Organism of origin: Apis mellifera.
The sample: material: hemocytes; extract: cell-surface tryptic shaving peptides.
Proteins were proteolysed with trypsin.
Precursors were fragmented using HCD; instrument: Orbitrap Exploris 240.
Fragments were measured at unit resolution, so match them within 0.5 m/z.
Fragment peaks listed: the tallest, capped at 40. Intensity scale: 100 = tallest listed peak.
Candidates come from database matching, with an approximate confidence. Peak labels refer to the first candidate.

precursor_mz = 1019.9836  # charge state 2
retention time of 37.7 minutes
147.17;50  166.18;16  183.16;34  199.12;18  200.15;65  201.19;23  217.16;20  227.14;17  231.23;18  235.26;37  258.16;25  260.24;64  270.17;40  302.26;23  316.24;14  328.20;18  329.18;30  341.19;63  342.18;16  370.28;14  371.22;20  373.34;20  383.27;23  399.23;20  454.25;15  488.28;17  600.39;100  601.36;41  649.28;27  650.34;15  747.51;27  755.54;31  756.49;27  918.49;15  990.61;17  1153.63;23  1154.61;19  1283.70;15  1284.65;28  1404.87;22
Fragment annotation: 147.17 y1 +K, 260.24 y2 +I, 600.39 y5 +PDQ, 747.51 y6 +F, 990.61 y8 +NE, 1153.63 y9 +Y, 200.15 b2 +AQ, 329.18 b3 +E, 370.28 y3-H2O, 371.22 y3-NH3, 183.16 b2-NH3, 399.23 b4-NH3, 601.36 y5 isotope, 1154.61 y9 isotope
Peptide matches: {"AQESEVELYNEFPDQIK": 0.99}
Modifications: none
Molecular formula: C90H135N21O33
Theoretical neutral mass: 2037.9531 Da
Precursor error: -0.2 ppm
Explained intensity: 46%
Bond coverage: 8 of 16
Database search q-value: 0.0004
Protein match: Ras-related protein Rab-7a (LOC724873, A0A7M7LKD3)
Position in protein: 175-191
Organism: Apis mellifera
Measured neutral mass: 2037.953 Da
Order taken from the database: A1-Q2, S4-L8, N10-E11, P13-Q15